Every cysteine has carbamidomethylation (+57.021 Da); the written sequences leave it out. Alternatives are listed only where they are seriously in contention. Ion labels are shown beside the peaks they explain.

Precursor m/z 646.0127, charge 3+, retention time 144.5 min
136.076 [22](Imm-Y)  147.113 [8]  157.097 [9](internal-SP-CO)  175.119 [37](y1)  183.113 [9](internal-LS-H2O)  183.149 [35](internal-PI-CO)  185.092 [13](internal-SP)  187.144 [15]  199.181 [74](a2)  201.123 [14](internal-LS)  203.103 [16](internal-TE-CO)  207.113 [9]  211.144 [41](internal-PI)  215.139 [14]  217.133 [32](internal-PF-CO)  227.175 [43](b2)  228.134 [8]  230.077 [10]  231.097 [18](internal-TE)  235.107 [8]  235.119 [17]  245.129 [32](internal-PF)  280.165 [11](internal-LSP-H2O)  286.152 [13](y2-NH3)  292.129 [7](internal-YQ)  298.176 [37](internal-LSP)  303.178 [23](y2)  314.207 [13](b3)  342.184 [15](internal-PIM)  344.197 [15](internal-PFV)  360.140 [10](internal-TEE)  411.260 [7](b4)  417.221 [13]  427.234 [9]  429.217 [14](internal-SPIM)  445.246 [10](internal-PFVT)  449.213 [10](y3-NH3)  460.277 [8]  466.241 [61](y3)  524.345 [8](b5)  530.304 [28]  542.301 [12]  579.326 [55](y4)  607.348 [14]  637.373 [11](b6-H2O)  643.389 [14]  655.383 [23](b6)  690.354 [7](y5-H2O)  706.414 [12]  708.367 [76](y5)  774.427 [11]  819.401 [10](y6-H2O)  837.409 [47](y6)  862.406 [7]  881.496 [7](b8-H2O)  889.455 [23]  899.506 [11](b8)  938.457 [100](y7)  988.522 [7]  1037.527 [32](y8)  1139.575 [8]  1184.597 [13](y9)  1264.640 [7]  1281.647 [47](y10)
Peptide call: LLSPIMPFVTEELYQR
Match confidence: 99%
PTMs: none
Elemental formula: C90H142N20O25S
Monoisotopic mass: 1935.0176 Da
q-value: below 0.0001
Measured neutral mass: 1935.016 Da

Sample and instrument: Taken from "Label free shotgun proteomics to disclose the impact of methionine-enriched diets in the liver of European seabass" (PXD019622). The sample comes from Dicentrarchus labrax. Sample details: material: liver; time: 85 days of feeding. Digestion of the proteins employed trypsin. Measured on Q Exactive.